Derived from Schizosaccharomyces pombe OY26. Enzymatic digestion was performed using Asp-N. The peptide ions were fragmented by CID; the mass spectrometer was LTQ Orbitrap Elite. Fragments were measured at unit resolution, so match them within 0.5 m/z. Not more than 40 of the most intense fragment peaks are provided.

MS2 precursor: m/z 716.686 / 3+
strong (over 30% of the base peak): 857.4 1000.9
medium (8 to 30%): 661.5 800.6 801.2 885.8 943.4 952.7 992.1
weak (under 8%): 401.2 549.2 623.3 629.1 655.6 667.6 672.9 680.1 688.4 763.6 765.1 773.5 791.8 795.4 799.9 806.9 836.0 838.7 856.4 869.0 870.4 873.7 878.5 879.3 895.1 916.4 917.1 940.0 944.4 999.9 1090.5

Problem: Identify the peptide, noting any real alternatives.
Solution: DEGTFLRTGLKFAYIGDNM, probability 0.99

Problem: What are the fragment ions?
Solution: y5 549.2, y15(2+) 873.7, y17(2+) 952.7, b10 1090.5, b14(2+) 800.6, b15(2+) 857.4, b16(2+) 885.8, b17(2+) or y17-18(2+) 943.4

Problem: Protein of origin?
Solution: Uba3-binding protein but2 (but2, P87167), residues 96 to 114.

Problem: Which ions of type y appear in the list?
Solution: y5, y15 and y17.